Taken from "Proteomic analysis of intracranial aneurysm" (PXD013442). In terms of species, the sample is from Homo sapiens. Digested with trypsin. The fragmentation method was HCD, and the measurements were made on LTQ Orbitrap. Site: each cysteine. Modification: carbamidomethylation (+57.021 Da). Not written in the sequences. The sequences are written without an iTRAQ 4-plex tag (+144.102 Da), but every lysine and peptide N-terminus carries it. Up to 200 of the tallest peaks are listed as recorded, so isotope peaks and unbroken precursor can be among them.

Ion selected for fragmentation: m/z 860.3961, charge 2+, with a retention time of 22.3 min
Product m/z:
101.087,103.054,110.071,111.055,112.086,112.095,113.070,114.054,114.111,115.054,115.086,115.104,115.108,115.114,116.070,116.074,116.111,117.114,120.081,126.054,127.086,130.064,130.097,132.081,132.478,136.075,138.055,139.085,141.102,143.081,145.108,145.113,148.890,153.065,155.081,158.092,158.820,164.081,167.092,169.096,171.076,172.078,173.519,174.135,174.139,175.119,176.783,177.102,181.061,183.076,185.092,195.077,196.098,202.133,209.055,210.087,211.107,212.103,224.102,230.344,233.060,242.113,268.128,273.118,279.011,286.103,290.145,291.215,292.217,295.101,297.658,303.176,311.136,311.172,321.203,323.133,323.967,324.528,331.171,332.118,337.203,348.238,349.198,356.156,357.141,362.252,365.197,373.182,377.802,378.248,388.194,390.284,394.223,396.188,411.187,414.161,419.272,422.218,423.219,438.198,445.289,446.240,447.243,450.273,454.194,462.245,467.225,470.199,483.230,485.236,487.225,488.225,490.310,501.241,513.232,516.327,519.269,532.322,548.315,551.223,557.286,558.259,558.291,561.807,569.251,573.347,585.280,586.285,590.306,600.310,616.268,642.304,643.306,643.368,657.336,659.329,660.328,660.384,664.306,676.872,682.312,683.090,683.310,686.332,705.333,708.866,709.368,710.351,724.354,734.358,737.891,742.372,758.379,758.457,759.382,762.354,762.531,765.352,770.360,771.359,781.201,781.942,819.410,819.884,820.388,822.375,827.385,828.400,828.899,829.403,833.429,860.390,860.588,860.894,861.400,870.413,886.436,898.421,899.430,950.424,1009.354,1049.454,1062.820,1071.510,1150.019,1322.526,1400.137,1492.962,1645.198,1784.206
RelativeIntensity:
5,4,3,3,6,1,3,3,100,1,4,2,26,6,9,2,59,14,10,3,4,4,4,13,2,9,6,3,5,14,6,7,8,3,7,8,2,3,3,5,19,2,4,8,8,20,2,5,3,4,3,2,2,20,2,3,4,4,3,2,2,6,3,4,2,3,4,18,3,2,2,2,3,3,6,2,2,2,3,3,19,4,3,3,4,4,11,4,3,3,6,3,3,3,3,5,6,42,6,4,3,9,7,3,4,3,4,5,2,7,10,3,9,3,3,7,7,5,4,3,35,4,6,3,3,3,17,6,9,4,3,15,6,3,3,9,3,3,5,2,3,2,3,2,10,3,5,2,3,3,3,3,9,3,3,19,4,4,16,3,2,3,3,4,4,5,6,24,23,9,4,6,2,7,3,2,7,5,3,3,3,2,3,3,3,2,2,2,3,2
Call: GYGYGQGAGTLNM[Oxidation]DR, 99%
Mods: oxidation on M13 | Precursor error: -1.6 ppm | Backbone bonds with an ion: 13 of 14 | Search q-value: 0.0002 | From protein: Cysteine and glycine-rich protein 2 (CSRP2, Q16527) | Location: 70-84 | Neutral mass: 1718.778 Da
What each peak is:
- 114.111: tag reporter
- 116.111: tag reporter
- 422.218: b3
- 557.286: a4
- 115.108: tag reporter
- 828.400: parent-CH4SO++
- 828.899: parent-CH4SO++ 13C
- 202.133: b1
- 175.119: y1
- 337.203: a2
- 585.280: b4
- 770.360: b6
- 642.304: b5
- 117.114: tag reporter
- 365.197: b2
- 487.225: y4-CH4SO
- 136.075: immonium Y
- 758.379: y7-CH4SO
- 829.403: parent-CH4SO++ 13C2
- 158.092: y1-NH3
- 174.135: a1
- 886.436: y9-CH4SO
- 423.219: b3 13C
- 827.385: b7
- 586.285: b4 13C
- 112.086: immonium R-NH3
- 115.114: tag reporter
- 643.306: b5 13C
- 558.291: a4 13C
- 664.306: y5
- 898.421: b8
- 822.375: y7
- 600.310: y5-CH4SO
- 290.145: y2
- 438.198: y8-H2O++
- 373.182: y3-CH4SO
- 273.118: y2-NH3
- 765.352: y6
- 950.424: y9
- 551.223: y4
- 771.359: b6 13C
- 394.223: a3
- 759.382: y7-CH4SO 13C
- 899.430: b8 13C
- 488.225: y4-CH4SO 13C
- 115.104: tag reporter